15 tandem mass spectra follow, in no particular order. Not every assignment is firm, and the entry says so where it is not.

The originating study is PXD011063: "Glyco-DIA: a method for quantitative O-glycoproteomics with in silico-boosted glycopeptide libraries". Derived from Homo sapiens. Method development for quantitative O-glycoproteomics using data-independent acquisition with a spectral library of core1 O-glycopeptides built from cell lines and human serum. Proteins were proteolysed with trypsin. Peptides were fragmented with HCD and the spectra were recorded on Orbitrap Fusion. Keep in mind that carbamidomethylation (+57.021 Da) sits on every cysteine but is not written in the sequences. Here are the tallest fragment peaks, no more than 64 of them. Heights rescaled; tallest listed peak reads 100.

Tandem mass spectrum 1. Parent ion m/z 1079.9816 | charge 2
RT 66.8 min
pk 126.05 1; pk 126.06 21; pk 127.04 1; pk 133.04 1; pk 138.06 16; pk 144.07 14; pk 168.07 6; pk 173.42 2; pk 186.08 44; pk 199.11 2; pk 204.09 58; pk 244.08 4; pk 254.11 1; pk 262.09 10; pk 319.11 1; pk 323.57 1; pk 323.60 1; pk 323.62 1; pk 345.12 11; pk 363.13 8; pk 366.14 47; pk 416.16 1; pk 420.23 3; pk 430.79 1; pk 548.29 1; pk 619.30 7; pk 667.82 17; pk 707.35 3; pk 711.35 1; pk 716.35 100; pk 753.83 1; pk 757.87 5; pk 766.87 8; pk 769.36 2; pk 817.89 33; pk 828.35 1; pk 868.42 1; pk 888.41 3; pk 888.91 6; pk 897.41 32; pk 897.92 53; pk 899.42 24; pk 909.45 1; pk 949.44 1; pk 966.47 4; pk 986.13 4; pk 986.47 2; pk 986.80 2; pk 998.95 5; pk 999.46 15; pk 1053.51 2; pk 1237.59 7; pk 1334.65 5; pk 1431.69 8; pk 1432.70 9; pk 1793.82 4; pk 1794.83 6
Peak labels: y3 +CLK (420.23), y4 +Q (548.29), y5 +Y (711.35), y7 +PT (909.45), y8 +G (966.47), y9 +S (1053.51), y11 +PS (1237.59), y11++ (619.30), y12 +P (1334.65), y12++ (667.82), y13 +P (1431.69), y13++ (716.35), y14++ +T (766.87), b2 +CT (262.09), b3 +T (363.13), b8 (828.35), y8-NH3 (949.44), y13-H2O++ (707.35), y14-H2O++ (757.87), b2-H2O (244.08), b3-H2O (345.12), a1 (133.04), HexNAc fragment (138.06), HexNAc fragment (144.07), HexNAc-2H2O (168.07), HexNAc-H2O (186.08), HexNAc (204.09), HexHexNAc (366.14), Y0++ (897.41), Y1++ (998.95), Y0 (1793.82), internal TP (199.11), Y0++ isotope (897.92), y13 isotope (1432.70), Y0 isotope (1794.83)
Proposed sequence: CTTPPPSSGPTYQCLK with O-linked sugar of composition HexNAc1Hex1 (+365.132 Da) (unlocalised)
Confidence in the match: good, 90%

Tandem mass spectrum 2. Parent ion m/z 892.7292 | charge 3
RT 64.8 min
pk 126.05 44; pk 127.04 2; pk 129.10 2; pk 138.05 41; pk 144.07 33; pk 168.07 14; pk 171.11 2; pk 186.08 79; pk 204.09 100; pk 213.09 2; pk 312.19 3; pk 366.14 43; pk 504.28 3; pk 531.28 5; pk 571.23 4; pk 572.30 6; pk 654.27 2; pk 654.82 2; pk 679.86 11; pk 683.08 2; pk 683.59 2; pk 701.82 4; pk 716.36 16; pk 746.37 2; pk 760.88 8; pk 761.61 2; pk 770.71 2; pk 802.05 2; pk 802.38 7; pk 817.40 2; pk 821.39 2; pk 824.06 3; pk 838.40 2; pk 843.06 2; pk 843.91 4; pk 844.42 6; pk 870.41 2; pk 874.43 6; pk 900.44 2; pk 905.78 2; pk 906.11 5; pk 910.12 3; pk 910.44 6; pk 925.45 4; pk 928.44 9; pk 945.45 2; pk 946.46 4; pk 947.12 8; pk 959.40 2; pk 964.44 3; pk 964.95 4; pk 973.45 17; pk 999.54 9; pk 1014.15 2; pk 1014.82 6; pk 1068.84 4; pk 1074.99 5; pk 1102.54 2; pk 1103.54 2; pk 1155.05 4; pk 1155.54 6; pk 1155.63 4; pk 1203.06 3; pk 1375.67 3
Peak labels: y5 (531.28), y7 +NT (746.37), y8 +A (817.40), y9 +G (874.43), y11 +DI (1102.54), y14 +TTA (1375.67), y17++ +PDV (843.91), b6 (571.23), b10 (959.40), y1-H2O (129.10), b7-H2O (654.27), HexNAc fragment (138.05), HexNAc fragment (144.07), HexNAc-2H2O (168.07), HexNAc-H2O (186.08), HexNAc (204.09), HexHexNAc (366.14), Y0++ (973.45), Y1++ (1074.99), internal IG (171.11), internal PD (213.09), y17++ isotope (844.42), y11 isotope (1103.54)
Proposed sequence: DGSPDVTTADIGANTPDATK + O-linked sugar of composition HexNAc2Hex2 (+730.264 Da) (site open)
Confidence in the match: good, 90%

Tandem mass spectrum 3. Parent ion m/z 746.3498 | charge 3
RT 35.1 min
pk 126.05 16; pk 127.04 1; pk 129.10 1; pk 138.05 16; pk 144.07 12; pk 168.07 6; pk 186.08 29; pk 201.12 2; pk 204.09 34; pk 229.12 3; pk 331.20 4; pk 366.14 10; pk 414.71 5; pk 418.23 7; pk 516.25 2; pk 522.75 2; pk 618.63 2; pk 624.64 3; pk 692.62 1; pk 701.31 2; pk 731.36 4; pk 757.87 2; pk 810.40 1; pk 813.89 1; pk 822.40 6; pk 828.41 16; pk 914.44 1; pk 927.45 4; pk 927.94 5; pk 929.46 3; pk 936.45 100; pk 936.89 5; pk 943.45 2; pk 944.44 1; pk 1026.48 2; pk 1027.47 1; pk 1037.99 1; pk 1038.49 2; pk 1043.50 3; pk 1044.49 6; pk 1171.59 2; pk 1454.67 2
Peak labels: y3 +PSK (331.20), y4 +S (418.23), y7 +PTD (731.36), y8 +P (828.41), y8++ (414.71), y9 +T (929.46), y10 +N (1043.50), y11 +K (1171.59), y14++ +SQQ (757.87), y15++ +E (822.40), b2 +VE (229.12), b6 (701.31), b8 +KN (943.45), b9 +T (1044.49), b9++ (522.75), b13 (1454.67), y1-H2O (129.10), y8-H2O (810.40), y15-NH3++ (813.89), b9-H2O (1026.48), b9-NH3 (1027.47), a2 (201.12), HexNAc fragment (138.05), HexNAc fragment (144.07), HexNAc-2H2O (168.07), HexNAc-H2O (186.08), HexNAc (204.09), HexHexNAc (366.14), Y0+++ (624.64), Y0++ (936.45), Y1++ (1037.99), Y1++ isotope (1038.49)
Proposed sequence: VEESQQKNTPPTDSPSK and O-linked sugar of composition HexNAc1Hex1 (+365.132 Da), position not fixed by the fragments
Confidence in the match: good, 90%

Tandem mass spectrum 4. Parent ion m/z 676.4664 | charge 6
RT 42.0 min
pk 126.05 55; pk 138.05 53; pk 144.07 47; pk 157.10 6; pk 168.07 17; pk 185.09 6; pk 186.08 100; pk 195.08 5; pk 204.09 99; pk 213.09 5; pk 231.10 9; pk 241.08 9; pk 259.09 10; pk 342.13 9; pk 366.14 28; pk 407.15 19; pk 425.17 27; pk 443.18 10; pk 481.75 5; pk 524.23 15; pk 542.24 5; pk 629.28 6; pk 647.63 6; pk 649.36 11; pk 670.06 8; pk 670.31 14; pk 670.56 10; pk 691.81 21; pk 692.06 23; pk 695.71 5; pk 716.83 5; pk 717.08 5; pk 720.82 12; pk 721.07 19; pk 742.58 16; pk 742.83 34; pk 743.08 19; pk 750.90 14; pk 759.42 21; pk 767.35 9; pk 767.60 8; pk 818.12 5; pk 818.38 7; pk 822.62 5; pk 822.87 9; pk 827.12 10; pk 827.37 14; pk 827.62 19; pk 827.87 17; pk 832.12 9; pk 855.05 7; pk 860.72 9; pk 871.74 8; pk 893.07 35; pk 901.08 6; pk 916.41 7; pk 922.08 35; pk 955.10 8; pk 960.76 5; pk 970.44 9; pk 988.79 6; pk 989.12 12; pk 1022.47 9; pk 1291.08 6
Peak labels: nothing assigned
Proposed sequence: no peptide assigned

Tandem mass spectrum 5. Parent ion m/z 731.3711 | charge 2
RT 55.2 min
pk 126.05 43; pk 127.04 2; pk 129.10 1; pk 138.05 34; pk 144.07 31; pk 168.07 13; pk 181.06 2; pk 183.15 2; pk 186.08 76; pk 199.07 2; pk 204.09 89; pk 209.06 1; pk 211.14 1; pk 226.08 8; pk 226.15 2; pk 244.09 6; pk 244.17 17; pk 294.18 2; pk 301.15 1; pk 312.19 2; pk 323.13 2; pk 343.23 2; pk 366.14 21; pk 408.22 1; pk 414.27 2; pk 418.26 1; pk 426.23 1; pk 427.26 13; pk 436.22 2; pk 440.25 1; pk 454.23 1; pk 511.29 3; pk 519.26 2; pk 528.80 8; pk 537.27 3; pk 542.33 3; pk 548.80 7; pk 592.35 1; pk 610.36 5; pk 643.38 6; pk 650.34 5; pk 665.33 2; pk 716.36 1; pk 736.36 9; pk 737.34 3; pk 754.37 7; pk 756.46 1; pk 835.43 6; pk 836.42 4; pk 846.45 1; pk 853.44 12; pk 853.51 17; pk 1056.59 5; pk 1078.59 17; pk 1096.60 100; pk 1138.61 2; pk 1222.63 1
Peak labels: y2 +PK (244.17), y3 +V (343.23), y4 +A (414.27), y5 +Q (542.33), y6 +T (643.38), y7 +L (756.46), y8 +P (853.51), y8++ (427.26), b2 +EN (244.09), b4 +PL (454.23), b7 +TQA (754.37), b8 +V (853.44), y1-H2O (129.10), y2-H2O (226.15), y8-H2O++ (418.26), b2-H2O (226.08), b3-H2O (323.13), b4-H2O (436.22), b5-H2O (537.27), b6-H2O (665.33), b7-H2O (736.36), b7-NH3 (737.34), b8-H2O (835.43), b8-NH3 (836.42), a4 (426.23), HexNAc fragment (138.05), HexNAc fragment (144.07), HexNAc-2H2O (168.07), HexNAc-H2O (186.08), HexNAc (204.09), HexHexNAc (366.14), Y0++ (548.80), Y1++ (650.34), Y0 (1096.60), internal PL-CO (183.15), internal PL (211.14), internal PLT-H2O (294.18), internal TQA (301.15), internal PLT (312.19), internal PLTQ (440.25), internal PLTQA (511.29), internal PLTQAV (610.36)
Proposed sequence: ENPLT(O-HexNAc1Hex1)QAVPK
Confidence in the match: good, 90%
Theoretical neutral mass: 1460.7246 Da | Matched intensity: 85% | Bond coverage: 7 of 9 | Protein match: Complement component C7 (C7, P10643) | Species: Homo sapiens

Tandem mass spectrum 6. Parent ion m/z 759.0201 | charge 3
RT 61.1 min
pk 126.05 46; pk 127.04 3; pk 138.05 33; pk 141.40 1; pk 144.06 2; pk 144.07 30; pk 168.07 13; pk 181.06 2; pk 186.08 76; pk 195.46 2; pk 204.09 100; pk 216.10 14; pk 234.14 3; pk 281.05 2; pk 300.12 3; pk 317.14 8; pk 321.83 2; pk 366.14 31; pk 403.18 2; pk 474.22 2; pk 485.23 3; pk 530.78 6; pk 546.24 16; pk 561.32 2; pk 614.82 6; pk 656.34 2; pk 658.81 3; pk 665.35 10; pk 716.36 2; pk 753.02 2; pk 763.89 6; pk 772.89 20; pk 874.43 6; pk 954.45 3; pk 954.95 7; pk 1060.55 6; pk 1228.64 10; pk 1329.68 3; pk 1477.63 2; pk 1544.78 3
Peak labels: nothing assigned
Proposed sequence: none found

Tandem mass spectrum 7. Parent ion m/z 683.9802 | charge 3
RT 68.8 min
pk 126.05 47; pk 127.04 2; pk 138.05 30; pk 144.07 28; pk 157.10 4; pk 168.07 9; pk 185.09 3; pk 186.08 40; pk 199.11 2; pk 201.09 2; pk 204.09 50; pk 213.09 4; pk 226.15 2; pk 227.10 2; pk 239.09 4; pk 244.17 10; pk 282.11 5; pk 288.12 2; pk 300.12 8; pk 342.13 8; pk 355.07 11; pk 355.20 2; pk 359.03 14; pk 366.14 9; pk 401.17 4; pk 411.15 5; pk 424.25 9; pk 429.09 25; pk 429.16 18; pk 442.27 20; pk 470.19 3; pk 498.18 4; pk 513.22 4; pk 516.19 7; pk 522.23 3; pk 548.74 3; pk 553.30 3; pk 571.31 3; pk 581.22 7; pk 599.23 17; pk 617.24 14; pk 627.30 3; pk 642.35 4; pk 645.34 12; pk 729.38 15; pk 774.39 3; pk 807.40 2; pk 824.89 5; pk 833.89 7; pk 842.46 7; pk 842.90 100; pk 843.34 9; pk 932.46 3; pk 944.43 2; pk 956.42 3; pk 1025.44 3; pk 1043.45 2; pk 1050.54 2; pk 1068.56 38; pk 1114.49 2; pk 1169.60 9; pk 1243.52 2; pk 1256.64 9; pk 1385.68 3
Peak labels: y2 +PK (244.17), y4 +PT (442.27), y5 +E (571.31), y6 +A (642.35), y7 +S (729.38), y8 +L (842.46), y10 +PE (1068.56), y11 +T (1169.60), y12 +S (1256.64), y13 +E (1385.68), b2 +SP (185.09), b3 +D (300.12), b4 +E (429.16), b5 +S (516.19), b6 +T (617.24), b8 +PE (843.34), b9 +L (956.42), b10 +S (1043.45), b11 +A (1114.49), b12 +E (1243.52), y2-H2O (226.15), y4-H2O (424.25), y5-H2O (553.30), y10-H2O (1050.54), b3-H2O (282.11), b4-H2O (411.15), b5-H2O (498.18), b6-H2O (599.23), b10-H2O (1025.44), a2 (157.10), a4 (401.17), HexNAc fragment (138.05), HexNAc fragment (144.07), HexNAc-2H2O (168.07), HexNAc-H2O (186.08), HexNAc (204.09), HexHexNAc (366.14), Y0++ (842.90), Y1++ (944.43), internal TP (199.11), internal AE (201.09), internal PD (213.09), internal PE (227.10), internal SAE (288.12), internal PDE (342.13), internal PELSAE (627.30)
Proposed sequence: SPDESTPELSAEPTPK, carrying O-linked sugar of composition HexNAc1Hex1 (+365.132 Da) at an undetermined site
Confidence in the match: good, 90%

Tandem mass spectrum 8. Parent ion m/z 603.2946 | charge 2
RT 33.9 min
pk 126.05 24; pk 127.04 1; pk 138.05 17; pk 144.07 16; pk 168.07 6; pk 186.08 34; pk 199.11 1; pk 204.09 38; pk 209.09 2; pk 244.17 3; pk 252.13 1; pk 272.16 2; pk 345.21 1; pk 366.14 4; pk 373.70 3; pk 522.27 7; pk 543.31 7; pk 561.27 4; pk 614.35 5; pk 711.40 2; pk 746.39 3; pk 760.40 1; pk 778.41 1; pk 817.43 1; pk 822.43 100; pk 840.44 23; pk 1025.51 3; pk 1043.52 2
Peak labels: y2 +PK (244.17), y3 +T (345.21), y5 +PT (543.31), y5++ (272.16), y6 +A (614.35), y7 +P (711.40), b2-H2O (209.09), a2 (199.11), HexNAc fragment (138.05), HexNAc fragment (144.07), HexNAc-2H2O (168.07), HexNAc-H2O (186.08), HexNAc (204.09), HexHexNAc (366.14), Y1++ (522.27), Y0 (840.44), Y1 (1043.52)
Proposed sequence: EPAPTTPK and O-linked sugar of composition HexNAc1Hex1 (+365.132 Da), position not fixed by the fragments
Confidence in the match: good, 90%

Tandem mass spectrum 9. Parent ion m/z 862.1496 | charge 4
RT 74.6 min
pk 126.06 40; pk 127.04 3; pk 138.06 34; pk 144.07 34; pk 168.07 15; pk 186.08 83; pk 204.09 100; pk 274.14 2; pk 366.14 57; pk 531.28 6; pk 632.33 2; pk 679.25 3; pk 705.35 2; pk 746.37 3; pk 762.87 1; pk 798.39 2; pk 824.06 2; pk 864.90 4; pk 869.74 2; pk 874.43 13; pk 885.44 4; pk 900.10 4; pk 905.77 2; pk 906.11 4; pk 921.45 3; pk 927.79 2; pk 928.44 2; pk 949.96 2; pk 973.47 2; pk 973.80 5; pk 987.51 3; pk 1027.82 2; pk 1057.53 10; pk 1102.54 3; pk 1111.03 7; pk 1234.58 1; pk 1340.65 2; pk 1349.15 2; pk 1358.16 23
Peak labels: y5 (531.28), y6 +T (632.33), y7 +N (746.37), y9 +GA (874.43), y10 +I (987.51), y11 +D (1102.54), b9 (885.44), b14 (1340.65), b18++ (864.90), b19++ +I (921.45), b20++ +G (949.96), b26++ (1234.58), b16-H2O++ (762.87), b17-H2O++ (798.39), HexNAc fragment (138.06), HexNAc fragment (144.07), HexNAc-2H2O (168.07), HexNAc-H2O (186.08), HexNAc (204.09), HexHexNAc (366.14), Y0+++ (905.77), Y0++ (1358.16), internal TTA (274.14), Y0+++ isotope (906.11)
Proposed sequence: ATSSPGLRDGSPDVTTADIGANTPDATK and O-linked sugar of composition HexNAc2Hex2 (+730.264 Da), position not fixed by the fragments
Confidence in the match: good, 90%

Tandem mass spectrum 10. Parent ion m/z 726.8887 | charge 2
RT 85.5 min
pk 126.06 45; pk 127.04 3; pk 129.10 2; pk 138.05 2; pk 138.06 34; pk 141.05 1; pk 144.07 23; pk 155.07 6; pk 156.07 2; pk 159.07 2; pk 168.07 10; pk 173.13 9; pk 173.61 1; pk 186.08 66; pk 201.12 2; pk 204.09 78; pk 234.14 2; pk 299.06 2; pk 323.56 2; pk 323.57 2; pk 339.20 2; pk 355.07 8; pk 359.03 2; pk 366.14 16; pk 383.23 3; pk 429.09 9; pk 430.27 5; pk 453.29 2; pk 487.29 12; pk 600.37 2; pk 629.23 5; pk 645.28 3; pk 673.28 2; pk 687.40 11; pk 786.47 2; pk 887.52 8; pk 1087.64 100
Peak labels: y2 +SK (234.14), y4 +PV (430.27), y5 +G (487.29), y6 +L (600.37), y7 +S (687.40), y8 +V (786.47), y9 +T (887.52), b2 +SL (201.12), y1-H2O (129.10), b4-H2O (383.23), a2 (173.13), HexNAc fragment (138.06), HexNAc fragment (144.07), HexNAc-2H2O (168.07), HexNAc-H2O (186.08), HexNAc (204.09), HexHexNAc (366.14), Y0 (1087.64)
Proposed sequence: SLTVSLGPVSK with O-linked sugar of composition HexNAc1Hex1 (+365.132 Da) (unlocalised)
Confidence in the match: good, 90%

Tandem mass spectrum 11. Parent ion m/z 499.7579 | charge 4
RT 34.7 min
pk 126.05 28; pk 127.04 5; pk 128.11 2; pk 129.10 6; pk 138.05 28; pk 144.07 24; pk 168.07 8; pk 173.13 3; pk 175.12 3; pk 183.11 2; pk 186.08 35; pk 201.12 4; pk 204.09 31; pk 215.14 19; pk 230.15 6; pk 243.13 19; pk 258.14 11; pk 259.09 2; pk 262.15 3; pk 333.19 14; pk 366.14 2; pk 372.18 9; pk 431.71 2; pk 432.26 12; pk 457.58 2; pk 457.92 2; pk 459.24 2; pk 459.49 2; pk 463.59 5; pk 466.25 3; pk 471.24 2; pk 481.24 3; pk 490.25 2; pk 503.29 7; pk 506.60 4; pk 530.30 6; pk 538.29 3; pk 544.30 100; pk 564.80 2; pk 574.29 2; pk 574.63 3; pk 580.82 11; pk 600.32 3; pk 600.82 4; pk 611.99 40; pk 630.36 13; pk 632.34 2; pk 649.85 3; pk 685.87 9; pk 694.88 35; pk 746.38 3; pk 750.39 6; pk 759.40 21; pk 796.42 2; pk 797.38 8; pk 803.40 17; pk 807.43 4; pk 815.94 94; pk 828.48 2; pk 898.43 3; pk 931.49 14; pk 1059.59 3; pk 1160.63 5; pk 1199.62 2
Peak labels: y1 +R (175.12), y2 +S (262.15), y3 +A (333.19), y4 +V (432.26), y5 +A (503.29), y6 +E (632.34), y7 +N (746.38), y8 +G (803.40), y9 +K (931.49), y9++ (466.25), y10 +K (1059.59), y10++ (530.30), y11 +T (1160.63), y11++ (580.82), y12++ +V (630.36), y13++ +E (694.88), y13+++ (463.59), y14++ +E (759.40), y14+++ (506.60), b2 +IE (243.13), b3 +E (372.18), b4 +V (471.24), b7 +TKK (828.48), b10++ +GNE (564.80), b11 +A (1199.62), b11++ (600.32), b12++ +V (649.85), y13-H2O++ (685.87), y14-H2O++ (750.39), a2 (215.14), HexNAc fragment (138.05), HexNAc fragment (144.07), HexNAc-2H2O (168.07), HexNAc-H2O (186.08), HexNAc (204.09), HexHexNAc (366.14), Y1++++ (459.24), Y0+++ (544.30), Y1+++ (611.99), Y0++ (815.94), internal VT-CO (173.13), internal VT-H2O (183.11), internal VT (201.12), internal TK (230.15), internal VAS (258.14), internal EE (259.09), Y1++++ isotope (459.49), b11++ isotope (600.82)
Proposed sequence: IEEVTKKGNEAVASR, carrying O-linked sugar of composition HexNAc1Hex1 (+365.132 Da) at an undetermined site
Confidence in the match: good, 90%

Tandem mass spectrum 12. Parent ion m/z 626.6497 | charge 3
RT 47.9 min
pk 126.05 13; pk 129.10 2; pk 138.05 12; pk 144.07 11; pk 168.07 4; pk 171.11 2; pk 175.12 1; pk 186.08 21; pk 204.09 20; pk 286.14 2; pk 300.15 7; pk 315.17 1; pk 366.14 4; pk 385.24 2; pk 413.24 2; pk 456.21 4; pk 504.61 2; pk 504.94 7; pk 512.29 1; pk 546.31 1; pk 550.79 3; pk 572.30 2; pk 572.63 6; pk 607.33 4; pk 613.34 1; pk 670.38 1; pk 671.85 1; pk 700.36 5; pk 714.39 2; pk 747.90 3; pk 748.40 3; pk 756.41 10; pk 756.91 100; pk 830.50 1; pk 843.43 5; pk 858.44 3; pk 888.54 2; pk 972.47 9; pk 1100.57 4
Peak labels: y1 +R (175.12), y4 +SHL (512.29), y5 +T (613.34), y6 +T (714.39), y7 +E (843.43), y8 +E (972.47), y9 +K (1100.57), y9++ (550.79), y10++ +I (607.33), y11++ +E (671.85), y12++ +G (700.36), b2 +IG (171.11), b3 +E (300.15), b4 +I (413.24), b6 +KE (670.38), a4 (385.24), HexNAc fragment (138.05), HexNAc fragment (144.07), HexNAc-2H2O (168.07), HexNAc-H2O (186.08), HexNAc (204.09), HexHexNAc (366.14), Y0+++ (504.94), Y1+++ (572.63), Y0++ (756.91), Y1++ (858.44)
Proposed sequence: IGEIKEETTSHLR with O-linked sugar of composition HexNAc1Hex1 (+365.132 Da) (unlocalised)
Confidence in the match: good, 90%

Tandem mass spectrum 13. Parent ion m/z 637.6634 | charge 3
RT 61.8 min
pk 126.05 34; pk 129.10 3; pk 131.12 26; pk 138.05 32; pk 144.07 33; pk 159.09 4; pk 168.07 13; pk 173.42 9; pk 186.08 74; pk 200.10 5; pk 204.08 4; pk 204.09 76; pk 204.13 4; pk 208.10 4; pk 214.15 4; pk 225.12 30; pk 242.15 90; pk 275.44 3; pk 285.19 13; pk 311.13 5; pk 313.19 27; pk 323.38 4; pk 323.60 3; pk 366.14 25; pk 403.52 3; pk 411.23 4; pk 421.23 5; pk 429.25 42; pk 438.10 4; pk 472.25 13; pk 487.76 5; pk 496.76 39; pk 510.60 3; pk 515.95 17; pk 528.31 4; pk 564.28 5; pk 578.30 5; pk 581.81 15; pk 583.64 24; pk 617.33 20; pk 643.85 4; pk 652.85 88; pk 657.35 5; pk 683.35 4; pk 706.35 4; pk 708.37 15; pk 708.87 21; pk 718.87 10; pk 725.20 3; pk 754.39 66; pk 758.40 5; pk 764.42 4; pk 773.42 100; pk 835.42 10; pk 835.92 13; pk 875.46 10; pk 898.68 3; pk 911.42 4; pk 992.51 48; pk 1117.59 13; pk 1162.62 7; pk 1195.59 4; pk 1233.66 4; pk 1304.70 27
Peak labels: y2 +GK (204.13), y4 +PQ (429.25), y5 +V (528.31), y6 +E (657.35), y7 +T (758.40), y9 +PH (992.51), y9++ (496.76), y11 +GL (1162.62), y11++ (581.81), y12 +A (1233.66), y12++ (617.33), y13 +A (1304.70), y13++ (652.85), b2 +LQ (242.15), b3 +A (313.19), b11 (1117.59), y1-H2O (129.10), y4-H2O (411.23), y9-H2O++ (487.76), y13-H2O++ (643.85), y14-NH3++ (708.37), b2-NH3 (225.12), a2 (214.15), a3 (285.19), HexNAc fragment (138.05), HexNAc fragment (144.07), HexNAc-2H2O (168.07), HexNAc-H2O (186.08), HexNAc (204.09), HexHexNAc (366.14), Y0+++ (515.95), Y1+++ (583.64), Y0++ (773.42), internal QA (200.10), internal PHTEV (564.28), y14-NH3++ isotope (708.87)
Proposed sequence: LQAAGLPHT(O-HexNAc1Hex1)EVPQGK
Confidence in the match: good, 90%
Theoretical neutral mass: 1909.9633 Da | Matched intensity: 78% | Bond coverage: 9 of 14 | Protein match: Golgi membrane protein 1 (GOLM1, Q8NBJ4) | Species: Homo sapiens

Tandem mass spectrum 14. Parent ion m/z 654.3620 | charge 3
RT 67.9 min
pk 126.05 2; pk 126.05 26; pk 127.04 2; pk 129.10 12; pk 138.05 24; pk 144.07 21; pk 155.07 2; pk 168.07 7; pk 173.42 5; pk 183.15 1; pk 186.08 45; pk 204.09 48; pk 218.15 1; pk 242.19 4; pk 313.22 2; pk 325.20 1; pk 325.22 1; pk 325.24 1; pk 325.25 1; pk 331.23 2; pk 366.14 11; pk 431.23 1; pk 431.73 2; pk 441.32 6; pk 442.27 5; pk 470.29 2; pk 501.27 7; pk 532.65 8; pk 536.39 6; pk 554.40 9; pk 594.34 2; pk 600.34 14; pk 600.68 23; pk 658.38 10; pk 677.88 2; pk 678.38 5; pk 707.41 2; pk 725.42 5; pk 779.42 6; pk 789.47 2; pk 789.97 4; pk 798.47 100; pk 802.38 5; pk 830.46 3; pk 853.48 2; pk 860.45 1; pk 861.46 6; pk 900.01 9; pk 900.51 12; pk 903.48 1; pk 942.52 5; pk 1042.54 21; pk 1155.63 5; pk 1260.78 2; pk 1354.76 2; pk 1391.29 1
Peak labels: y2 +AK (218.15), y3 +L (331.23), y6 +PTE (658.38), y8 +AT (830.46), y10 +PD (1042.54), y11 +L (1155.63), y13 +AK (1354.76), y13++ (677.88), b2 +LK (242.19), b3 +A (313.22), b4 +K (441.32), b5 +L (554.40), b14++ (725.42), y1-H2O (129.10), y4-H2O (442.27), b5-H2O (536.39), HexNAc fragment (138.05), HexNAc fragment (144.07), HexNAc-2H2O (168.07), HexNAc-H2O (186.08), HexNAc (204.09), HexHexNAc (366.14), Y0+++ (532.65), Y1+++ (600.34), Y0++ (798.47), Y1++ (900.01), Y1+++ isotope (600.68), Y1++ isotope (900.51)
Proposed sequence: LKAKLPDATPTELAK + O-linked sugar of composition HexNAc1Hex1 (+365.132 Da) (site open)
Confidence in the match: good, 90%

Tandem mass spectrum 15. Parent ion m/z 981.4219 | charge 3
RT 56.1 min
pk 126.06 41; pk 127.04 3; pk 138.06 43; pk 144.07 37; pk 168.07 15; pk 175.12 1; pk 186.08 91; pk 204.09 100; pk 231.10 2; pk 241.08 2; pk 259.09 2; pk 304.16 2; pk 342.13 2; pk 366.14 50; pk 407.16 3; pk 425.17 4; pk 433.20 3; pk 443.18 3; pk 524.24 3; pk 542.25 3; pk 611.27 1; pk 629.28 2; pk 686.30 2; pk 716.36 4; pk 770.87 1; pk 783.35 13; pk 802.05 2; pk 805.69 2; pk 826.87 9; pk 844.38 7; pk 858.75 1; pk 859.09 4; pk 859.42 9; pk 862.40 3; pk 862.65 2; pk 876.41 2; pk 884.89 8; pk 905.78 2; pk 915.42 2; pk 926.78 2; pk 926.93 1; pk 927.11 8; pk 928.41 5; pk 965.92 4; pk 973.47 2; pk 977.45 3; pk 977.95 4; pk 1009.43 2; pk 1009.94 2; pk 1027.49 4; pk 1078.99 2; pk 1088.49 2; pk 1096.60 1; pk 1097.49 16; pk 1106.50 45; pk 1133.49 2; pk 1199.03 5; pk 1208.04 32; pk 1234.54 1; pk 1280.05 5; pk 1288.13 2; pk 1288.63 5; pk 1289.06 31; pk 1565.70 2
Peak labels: y1 +R (175.12), y2 +E (304.16), y3 +E (433.20), y7 (844.38), y8 +A (915.42), y10 +SM (1133.49), y11 +T (1234.54), y12++ +H (686.30), y14 +PP (1565.70), y14++ (783.35), y15++ +S (826.87), y16++ +V (876.41), y17++ +T (926.93), y18++ +T (977.45), b2 +EE (259.09), b2-H2O (241.08), b3-H2O (342.13), b4-H2O (443.18), b5-H2O (542.25), b6-H2O (629.28), a2 (231.10), HexNAc fragment (138.06), HexNAc fragment (144.07), HexNAc-2H2O (168.07), HexNAc-H2O (186.08), HexNAc (204.09), HexHexNAc (366.14), Y1+++ (805.69), Y0++ (1106.50), Y1++ (1208.04), y18++ isotope (977.95)
Proposed sequence: EETTVSPPHTSMAPAQDEER with O-linked sugar of composition HexNAc2Hex2 (+730.264 Da) (unlocalised)
Confidence in the match: good, 90%